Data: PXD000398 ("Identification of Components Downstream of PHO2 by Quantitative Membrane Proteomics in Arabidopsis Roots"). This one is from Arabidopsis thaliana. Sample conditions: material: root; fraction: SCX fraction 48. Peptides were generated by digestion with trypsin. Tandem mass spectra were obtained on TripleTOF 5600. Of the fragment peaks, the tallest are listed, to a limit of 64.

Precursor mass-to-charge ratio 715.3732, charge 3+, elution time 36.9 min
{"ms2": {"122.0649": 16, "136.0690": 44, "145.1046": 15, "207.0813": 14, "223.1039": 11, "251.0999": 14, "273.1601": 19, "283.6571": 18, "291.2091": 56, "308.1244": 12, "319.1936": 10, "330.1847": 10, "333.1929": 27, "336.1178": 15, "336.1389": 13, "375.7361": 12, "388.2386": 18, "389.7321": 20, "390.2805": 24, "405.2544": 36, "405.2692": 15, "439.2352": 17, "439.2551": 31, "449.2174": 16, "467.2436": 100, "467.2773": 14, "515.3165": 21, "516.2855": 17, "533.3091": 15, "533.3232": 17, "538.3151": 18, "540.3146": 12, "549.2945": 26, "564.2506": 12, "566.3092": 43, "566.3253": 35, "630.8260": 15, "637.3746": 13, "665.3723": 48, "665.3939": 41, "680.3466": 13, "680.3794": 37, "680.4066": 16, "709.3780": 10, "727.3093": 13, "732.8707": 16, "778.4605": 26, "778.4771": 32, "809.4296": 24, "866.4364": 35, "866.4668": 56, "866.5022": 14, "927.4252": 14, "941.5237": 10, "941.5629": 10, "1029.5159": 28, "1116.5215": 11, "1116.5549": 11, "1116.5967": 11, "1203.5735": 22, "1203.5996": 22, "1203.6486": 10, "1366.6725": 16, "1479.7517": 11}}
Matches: {"(+144.10)-QGHVVIYSSYGEFQNK(+144.10)": "near certain"}
Modifications: an iTRAQ 4-plex tag on the N-terminus and an iTRAQ 4-plex tag on K16; Bond coverage: 14 of 15; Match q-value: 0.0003
Annotated peaks:
internal YS-CO: 223.1039
internal YS: 251.0999
b4²⁺: 283.6571
y1: 291.2091
internal SYG: 308.1244
b2: 330.1847
b5²⁺: 333.1929
y2-NH3: 388.2386
b6²⁺: 389.7321
y2: 405.2544
a3: 439.2551
b3: 467.2436
y3-NH3: 516.2855
y3: 533.3232
a4: 538.3151
b4-NH3: 549.2945
b4: 566.3092
b10-H2O²⁺: 630.8260
b5: 665.3939
y4: 680.3794
prec-H2O³⁺: 709.3780
b12²⁺: 732.8707
b6: 778.4771
y5: 809.4296
y6: 866.4364
b15²⁺: 927.4252
b7: 941.5237
y7: 1029.5159
y8: 1116.5549
y9: 1203.5735
y11: 1479.7517